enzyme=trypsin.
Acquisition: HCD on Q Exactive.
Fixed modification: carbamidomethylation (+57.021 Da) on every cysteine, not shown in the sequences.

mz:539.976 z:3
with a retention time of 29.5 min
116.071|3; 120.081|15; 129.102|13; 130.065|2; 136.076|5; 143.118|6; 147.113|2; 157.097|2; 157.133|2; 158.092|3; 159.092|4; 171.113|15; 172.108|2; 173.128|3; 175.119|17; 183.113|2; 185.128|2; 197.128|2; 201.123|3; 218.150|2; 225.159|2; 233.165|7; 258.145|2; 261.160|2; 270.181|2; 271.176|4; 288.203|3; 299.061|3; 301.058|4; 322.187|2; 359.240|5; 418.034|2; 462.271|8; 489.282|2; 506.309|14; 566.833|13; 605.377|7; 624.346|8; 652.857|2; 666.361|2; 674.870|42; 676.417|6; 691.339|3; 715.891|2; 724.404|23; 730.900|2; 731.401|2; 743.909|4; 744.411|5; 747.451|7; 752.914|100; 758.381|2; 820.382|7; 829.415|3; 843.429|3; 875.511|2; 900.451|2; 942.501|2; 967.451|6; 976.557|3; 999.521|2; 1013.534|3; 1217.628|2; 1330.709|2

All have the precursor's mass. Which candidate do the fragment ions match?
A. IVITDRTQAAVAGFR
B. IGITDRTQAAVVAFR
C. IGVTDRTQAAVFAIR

The answer is C, IGVTDRTQAAVFAIR. For the b and y ions, the match counts are 3 for A, 5 for B and 19 for C.

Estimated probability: 0.99
Identified fragments:
  120.081 F immonium
  129.102 int GV-CO
  143.118 a2
  157.097 int GV
  157.133 int AI-CO
  158.092 y1-NH3
  171.113 b2
  173.128 int VT-CO
  175.119 y1
  183.113 int VT-H2O
  185.128 int AI
  201.123 int VT
  258.145 int GVT
  270.181 b3
  271.176 y2-NH3
  288.203 y2
  359.240 y3
  489.282 y4-NH3
  506.309 y4
  566.833 y10²⁺
  605.377 y5
  624.346 y11²⁺
  666.361 y12-NH3²⁺
  674.870 y12²⁺
  676.417 y6
  715.891 y13-NH3²⁺
  724.404 y13²⁺
  743.909 y14-H2O²⁺
  744.411 y14-H2O²⁺ iso1
  747.451 y7
  752.914 y14²⁺
  875.511 y8
  942.501 b9
  976.557 y9
  1013.534 b10
  1330.709 b13
Probable second peptide in the scan: IFENDPFAK, 2+, precursor 540.77. Ions: y1 147.113, y2 218.150, b2 261.160, y4 462.271, y6 691.339, y7 820.382, y8 967.451